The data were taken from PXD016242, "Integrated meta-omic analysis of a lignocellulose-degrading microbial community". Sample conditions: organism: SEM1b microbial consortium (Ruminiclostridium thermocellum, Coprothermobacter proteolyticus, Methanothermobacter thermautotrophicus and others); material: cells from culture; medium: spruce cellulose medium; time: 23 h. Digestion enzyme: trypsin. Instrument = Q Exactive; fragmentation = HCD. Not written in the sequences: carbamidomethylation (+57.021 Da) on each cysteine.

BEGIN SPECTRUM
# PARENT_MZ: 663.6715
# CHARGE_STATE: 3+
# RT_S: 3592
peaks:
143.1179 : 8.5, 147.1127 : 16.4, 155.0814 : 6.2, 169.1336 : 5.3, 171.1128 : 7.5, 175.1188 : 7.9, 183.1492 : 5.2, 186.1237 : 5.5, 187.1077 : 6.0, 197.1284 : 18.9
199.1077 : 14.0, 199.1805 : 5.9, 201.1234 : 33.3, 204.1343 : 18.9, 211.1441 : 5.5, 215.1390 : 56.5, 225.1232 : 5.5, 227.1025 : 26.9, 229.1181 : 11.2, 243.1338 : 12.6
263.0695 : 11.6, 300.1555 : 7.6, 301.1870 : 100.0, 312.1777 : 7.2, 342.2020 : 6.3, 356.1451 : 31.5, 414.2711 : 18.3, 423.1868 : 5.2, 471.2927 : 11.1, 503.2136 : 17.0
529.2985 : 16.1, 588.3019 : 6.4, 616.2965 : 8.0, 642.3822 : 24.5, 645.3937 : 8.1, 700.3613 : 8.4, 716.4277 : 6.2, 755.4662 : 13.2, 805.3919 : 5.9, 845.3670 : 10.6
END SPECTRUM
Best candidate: ELPEEFLNDM[Oxidation]ILN[Deamidated]LPGK (confidence 0.95)
Mods: oxidation on M10 and deamidation on N13 | Theoretical neutral mass: 1987.9812 Da | Precursor mass error: +5.7 ppm | Explained intensity: 78% | Bonds covered: 8 of 16 | Precursor neutral mass: 1987.993 Da | Residues the ladder does not order: E1-L2, P3-M10
Ion assignments: 147.1127 y1; 204.1343 y2; 301.1870 y3; 414.2711 y4; 529.2985 y5; 642.3822 y6; 755.4662 y7; 243.1338 b2; 186.1237 y2-H2O; 187.1077 y2-NH3; 225.1232 b2-H2O; 215.1390 a2; 155.0814 PG internal; 183.1492 LP-CO internal; 199.1077 PE-CO internal; 201.1234 LN[Deamidated]-CO internal; 211.1441 LP internal; 227.1025 PE internal; 229.1181 LN[Deamidated] internal; 263.0695 DM[Oxidation] internal; 342.2020 ILN[Deamidated] internal; 356.1451 PEE internal; 503.2136 PEEF internal; 616.2965 PEEFL internal